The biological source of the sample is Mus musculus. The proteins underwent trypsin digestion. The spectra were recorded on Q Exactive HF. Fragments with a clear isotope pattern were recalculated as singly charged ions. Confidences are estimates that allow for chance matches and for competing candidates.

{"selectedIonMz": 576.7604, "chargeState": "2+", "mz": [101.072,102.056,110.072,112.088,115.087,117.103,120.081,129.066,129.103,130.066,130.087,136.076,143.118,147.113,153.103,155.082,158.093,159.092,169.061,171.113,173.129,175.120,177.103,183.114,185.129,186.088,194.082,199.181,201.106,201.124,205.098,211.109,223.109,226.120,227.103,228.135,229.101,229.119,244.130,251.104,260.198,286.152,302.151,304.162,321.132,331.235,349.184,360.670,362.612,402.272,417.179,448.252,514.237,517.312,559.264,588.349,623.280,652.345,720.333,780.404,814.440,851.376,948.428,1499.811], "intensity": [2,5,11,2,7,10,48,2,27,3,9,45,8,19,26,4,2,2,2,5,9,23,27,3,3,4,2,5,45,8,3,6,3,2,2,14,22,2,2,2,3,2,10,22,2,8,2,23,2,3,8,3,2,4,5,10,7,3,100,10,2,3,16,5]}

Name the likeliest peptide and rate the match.
GFPMPGFDER
Reliability: near certain

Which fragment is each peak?
175.120	y1
304.162	y2
623.280	y5
720.333	y6
360.670	y6²⁺
851.376	y7
948.428	y8
205.098	b2
302.151	b3
158.093	y1-NH3
286.152	y2-H2O
177.103	a2
155.082	internal PG
201.106	internal PM-CO
229.101	internal PM
417.179	internal PGFD
102.056	Imm-E
112.088	Imm-R-NH3
120.081	Imm-F

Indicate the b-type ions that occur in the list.
b2 and b3.

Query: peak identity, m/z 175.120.
m/z 175.120 is labelled y1, which refers to the last residue (R), charge 1+.

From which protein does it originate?
Serine hydroxymethyltransferase, mitochondrial (Shmt2, Q9CZN7), residues 495 to 504.